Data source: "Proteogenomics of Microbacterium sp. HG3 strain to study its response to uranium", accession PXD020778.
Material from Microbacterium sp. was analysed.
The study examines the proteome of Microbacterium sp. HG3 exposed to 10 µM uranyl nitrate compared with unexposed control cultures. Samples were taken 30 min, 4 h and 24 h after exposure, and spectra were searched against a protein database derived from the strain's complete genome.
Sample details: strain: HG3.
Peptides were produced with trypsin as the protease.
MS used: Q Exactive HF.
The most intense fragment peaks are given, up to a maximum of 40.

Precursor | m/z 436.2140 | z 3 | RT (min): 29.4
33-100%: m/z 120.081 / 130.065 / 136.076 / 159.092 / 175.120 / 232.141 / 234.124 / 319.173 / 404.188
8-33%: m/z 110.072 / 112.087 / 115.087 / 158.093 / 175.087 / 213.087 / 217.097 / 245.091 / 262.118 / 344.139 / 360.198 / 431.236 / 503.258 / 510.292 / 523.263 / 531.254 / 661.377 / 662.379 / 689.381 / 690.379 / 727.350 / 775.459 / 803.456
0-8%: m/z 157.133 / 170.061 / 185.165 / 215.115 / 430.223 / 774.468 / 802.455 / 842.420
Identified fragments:
y1: 175.120
y3: 319.173
y5: 531.254
y8++: 430.223
y9++: 523.263
b2: 262.118
y1-NH3: 158.093
y8-NH3: 842.420
b2-NH3: 245.091
a2: 234.124
int PD: 213.087
Imm-R-NH3: 112.087
Imm-F: 120.081
Imm-W: 159.092
Sequences that fit:
* NFWTARPDGSR, 99%
Formula: C57H83N19O17; Calculated mass: 1305.6214 Da; Error: -1.0 ppm; Backbone bonds with an ion: 5 of 10; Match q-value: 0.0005; Measured neutral mass: 1305.620 Da; Order not fixed by the main ion series: N1-F2, T4-R6, P7-D8, G9-S10